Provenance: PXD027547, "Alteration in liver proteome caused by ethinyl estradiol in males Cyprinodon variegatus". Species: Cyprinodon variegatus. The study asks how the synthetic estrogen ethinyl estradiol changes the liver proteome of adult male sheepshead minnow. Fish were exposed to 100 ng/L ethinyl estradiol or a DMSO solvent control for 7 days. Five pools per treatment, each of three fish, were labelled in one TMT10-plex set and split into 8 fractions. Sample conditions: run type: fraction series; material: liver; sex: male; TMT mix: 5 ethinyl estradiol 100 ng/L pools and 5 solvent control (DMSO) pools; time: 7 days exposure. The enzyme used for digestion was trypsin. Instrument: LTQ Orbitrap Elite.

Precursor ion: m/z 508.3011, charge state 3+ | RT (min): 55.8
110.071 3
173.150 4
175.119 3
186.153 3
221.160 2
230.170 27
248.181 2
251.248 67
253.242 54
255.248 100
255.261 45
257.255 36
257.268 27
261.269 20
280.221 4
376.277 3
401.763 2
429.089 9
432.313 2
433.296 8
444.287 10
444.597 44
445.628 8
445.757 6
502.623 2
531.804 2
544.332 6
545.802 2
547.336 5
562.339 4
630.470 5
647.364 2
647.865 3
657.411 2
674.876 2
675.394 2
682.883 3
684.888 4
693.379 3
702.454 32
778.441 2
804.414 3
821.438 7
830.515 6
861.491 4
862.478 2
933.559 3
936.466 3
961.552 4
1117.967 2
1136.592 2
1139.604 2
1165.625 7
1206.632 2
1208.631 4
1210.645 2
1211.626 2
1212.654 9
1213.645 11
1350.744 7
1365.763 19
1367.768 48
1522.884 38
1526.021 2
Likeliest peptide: (tmt)-K(tmt)DQMEGK(tmt)
Confidence: 0.90
Formula: C57[13C]12H118N13[15N]3O19S
Monoisotopic mass: 1521.8793 Da
Error: +1.4 ppm
Share of listed intensity explained: 20%
Observed mass: 1521.881 Da
Order not fixed by the main ion series: none
Peak annotations: 230.170 = intact tag, 376.277 = y1, 433.296 = y2, 502.623 = precursor-NH3+++, 544.332 = y3-H2O, 545.802 = b5++, 562.339 = y3, 693.379 = y4, 702.454 = b2, 804.414 = y5-NH3, 821.438 = y5, 830.515 = b3, 933.559 = a4, 936.466 = y6, 961.552 = b4, 1522.884 = precursor